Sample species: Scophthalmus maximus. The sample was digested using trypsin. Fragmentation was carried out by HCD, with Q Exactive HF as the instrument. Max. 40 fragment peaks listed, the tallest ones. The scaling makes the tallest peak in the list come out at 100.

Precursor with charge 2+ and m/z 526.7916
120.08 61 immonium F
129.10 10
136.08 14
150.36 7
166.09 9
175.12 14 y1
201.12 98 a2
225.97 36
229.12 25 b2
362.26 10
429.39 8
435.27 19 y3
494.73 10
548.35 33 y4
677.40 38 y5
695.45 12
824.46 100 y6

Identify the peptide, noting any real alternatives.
{"DIFELLFR": "99%"}

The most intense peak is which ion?
That peak, m/z 824.46, is y6: the last 6 residues (FELLFR), charge 1+.

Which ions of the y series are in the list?
y1, y3, y4, y5 and y6.

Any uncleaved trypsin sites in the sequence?
No.